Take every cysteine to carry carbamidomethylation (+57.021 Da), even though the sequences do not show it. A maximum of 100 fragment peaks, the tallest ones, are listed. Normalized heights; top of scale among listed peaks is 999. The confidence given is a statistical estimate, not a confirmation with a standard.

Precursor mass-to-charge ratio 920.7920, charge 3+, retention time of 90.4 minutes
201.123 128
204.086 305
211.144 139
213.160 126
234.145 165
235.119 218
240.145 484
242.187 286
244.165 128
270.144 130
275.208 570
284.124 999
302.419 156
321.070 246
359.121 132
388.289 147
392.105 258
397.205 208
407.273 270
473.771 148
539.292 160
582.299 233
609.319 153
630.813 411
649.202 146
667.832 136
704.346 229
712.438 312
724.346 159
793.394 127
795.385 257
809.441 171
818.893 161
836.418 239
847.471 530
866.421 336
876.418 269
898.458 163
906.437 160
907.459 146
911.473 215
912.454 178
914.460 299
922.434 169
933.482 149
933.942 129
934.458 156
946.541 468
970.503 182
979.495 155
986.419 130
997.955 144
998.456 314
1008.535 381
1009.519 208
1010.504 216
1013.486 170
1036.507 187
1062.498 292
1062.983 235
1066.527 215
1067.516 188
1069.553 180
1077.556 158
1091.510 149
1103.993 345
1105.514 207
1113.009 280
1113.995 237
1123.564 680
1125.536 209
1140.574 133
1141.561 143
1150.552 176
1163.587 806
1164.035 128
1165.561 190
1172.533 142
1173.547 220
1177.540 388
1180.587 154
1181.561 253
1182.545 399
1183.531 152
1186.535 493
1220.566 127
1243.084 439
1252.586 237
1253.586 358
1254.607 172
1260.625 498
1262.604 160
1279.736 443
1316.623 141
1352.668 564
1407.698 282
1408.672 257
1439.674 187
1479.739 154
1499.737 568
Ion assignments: 275.208: y2 +KK, 388.289: y3 +L, 1008.535: y8, 1123.564: y9 +D, 1260.625: y10 +H, 630.813: y10++, 1407.698: y11 +F, 704.346: y11++, 213.160: b2 +LV, 809.441: b7, 933.942: b16++, 998.456: b17++ +E, 1062.983: b18++ +E, 1181.561: b10-H2O, 1182.545: b10-NH3
Likeliest peptide: LVRPEVDVMCT[-18.0106]AFHDNEETFLKK
ID confidence: low, 55%
Not ruled out: LVRPEVD[-18.0106]VMCTAFHDNEETFLKK, very low, 15%; LVRPE[-18.0106]VDVMCTAFHDNEETFLKK, very low, 10%; something else, very low, 20%
Too few site-determining ions to place the modification firmly.
Measured neutral mass: 2759.354 Da

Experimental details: The sample derives from Homo sapiens. Recorded for this sample: material: wound fluid; clinical group: fingertip amputation wound; treatment: silicone finger cap. Digestion protease: trypsin. Spectrometer: Q Exactive HF.